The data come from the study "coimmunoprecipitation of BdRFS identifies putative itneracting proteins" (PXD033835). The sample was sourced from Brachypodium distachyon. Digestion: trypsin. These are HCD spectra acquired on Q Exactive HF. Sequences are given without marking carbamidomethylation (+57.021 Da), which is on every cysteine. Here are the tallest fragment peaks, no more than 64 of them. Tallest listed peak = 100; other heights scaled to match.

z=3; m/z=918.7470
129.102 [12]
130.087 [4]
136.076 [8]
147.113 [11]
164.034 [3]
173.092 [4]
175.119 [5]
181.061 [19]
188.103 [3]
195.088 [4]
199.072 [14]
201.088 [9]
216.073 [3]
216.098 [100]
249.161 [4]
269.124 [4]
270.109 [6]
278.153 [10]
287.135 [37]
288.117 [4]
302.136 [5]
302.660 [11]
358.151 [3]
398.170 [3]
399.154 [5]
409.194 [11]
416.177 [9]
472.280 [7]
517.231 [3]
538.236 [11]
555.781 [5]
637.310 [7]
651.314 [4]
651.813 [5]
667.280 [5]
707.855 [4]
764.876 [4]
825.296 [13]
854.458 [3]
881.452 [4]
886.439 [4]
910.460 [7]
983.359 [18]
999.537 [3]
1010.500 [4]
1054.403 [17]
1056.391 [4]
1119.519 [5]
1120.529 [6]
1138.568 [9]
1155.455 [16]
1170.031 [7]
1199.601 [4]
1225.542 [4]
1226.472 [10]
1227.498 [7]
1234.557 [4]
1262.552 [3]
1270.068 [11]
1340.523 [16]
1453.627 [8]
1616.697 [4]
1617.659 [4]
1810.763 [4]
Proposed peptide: SQAETGEIKGHYLNATAGTCE(-h2o)EM(ox)MK
Match confidence: 0.40
Other contenders: SQAETGEIKGHYLNATAGTCEE(-h2o)M(ox)MK, probability 0.40; anything else, probability 0.20
The doubt is over which residue is modified.
Observed mass: 2753.219 Da
Matched peaks for the leading candidate: 216.098 is b2; 287.135 is b3; 983.359 is y8; 1054.403 is y9; 1155.455 is y10; 1340.523 is y12; 199.072 is b2-NH3; 825.296 is y6; 129.102 is y1-H2O; 147.113 is y1; 1270.068 is y23²⁺; 278.153 is y2; 1226.472 is y11; 416.177 is b4; 201.088 is internal-AE; 1138.568 is b11; 136.076 is imm. Y; 1453.627 is y13; 1170.031 is y21²⁺; 1120.529 is b11-H2O; 270.109 is b3-NH3; 1119.519 is y20²⁺; 302.136 is internal-AET; 651.813 is b12²⁺ M+1; 399.154 is b4-NH3; 651.314 is b12²⁺; 1225.542 is y22-H2O²⁺; 1234.557 is y22²⁺; 195.088 is internal-GH; 764.876 is b14²⁺; 130.087 is y1-NH3; 1616.697 is y14; 886.439 is b17²⁺; 707.855 is b13²⁺; 269.124 is b3-H2O; 1810.763 is y16; 173.092 is internal-AT; 517.231 is b5; 398.170 is b4-H2O; 358.151 is internal-GHY; 188.103 is a2